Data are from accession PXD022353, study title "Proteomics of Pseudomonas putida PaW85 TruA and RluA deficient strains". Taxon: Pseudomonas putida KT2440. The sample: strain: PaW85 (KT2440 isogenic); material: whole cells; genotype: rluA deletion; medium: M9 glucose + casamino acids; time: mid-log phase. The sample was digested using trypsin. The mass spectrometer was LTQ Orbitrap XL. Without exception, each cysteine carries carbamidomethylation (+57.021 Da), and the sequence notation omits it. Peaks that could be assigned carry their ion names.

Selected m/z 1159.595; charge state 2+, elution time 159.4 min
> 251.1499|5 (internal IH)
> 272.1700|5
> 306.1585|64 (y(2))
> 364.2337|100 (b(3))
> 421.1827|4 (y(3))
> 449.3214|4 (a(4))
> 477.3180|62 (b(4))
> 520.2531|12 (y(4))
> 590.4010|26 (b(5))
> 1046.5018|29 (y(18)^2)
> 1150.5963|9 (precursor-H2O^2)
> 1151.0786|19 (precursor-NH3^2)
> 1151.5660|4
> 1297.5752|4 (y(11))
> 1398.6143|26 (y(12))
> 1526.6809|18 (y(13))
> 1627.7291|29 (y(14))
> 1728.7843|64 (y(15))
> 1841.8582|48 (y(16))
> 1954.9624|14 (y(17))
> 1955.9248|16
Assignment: IIHLLTTQTNSGQLYDVDMR [firm, 99%]
Modifications: none; Elemental formula: C100H164N28O33S; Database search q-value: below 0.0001; Protein match: Bifunctional glutamine synthetase adenylyltransferase/adenylyl-removing enzyme (glnE, Q88QZ4); Protein positions: 755-774; Observed mass: 2317.175 Da; Stretches of unproven order: N10-D16, M19-R20